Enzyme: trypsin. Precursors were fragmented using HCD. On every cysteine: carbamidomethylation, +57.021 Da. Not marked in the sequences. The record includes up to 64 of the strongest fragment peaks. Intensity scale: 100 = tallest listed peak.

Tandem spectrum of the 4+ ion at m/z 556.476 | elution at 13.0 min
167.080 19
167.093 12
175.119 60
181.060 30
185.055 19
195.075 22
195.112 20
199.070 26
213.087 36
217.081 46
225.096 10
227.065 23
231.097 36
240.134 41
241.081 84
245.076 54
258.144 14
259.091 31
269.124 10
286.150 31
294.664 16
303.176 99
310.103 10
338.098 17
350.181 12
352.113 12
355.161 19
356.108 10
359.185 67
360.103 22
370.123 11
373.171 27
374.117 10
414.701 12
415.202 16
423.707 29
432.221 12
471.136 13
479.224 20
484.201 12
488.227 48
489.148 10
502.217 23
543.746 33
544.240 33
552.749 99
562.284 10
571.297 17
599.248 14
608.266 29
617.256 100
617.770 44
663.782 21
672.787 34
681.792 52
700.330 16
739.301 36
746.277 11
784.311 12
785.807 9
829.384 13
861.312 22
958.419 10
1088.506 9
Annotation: 175.119 (y(1)), 303.176 (y(2)), 432.221 (y(3)), 294.664 (y(4) 2+), 359.185 (y(5) 2+), 423.707 (y(6) 2+), 488.227 (y(7) 2+), 552.749 (y(8) 2+), 681.792 (y(10) 2+), 739.301 (y(11) 2+), 258.144 (b(2)), 373.171 (b(3)), 502.217 (b(4)), 746.277 (b(6)), 861.312 (b(7)), 286.150 (y(2)-NH3), 571.297 (y(4)-NH3), 700.330 (y(5)-NH3), 350.181 (y(5)-H2O 2+), 829.384 (y(6)-NH3), 414.701 (y(6)-H2O 2+), 958.419 (y(7)-NH3), 479.224 (y(7)-H2O 2+), 543.746 (y(8)-H2O 2+), 544.240 (y(8)-NH3 2+), 608.266 (y(9)-H2O 2+), 672.787 (y(10)-H2O 2+), 240.134 (b(2)-H2O), 355.161 (b(3)-H2O), 484.201 (b(4)-H2O), 217.081 (int(ED-CO)), 227.065 (int(ED-H2O)), 231.097 (int(EE-CO)), 241.081 (int(EE-H2O)), 245.076 (int(ED)), 259.091 (int(EE)), 356.108 (int(EDE-H2O)), 360.103 (int(DED)), 374.117 (int(EDE)), 489.148 (int(EDED))
Candidate: KEDEDEDEEEEEEREQR (confidence 99%)
Mods: none; Molecular formula: C85H131N25O45; Calculated mass: 2221.8731 Da; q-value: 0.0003; Neutral mass: 2221.875 Da; Stretches of unproven order: K1-E2, D5-E6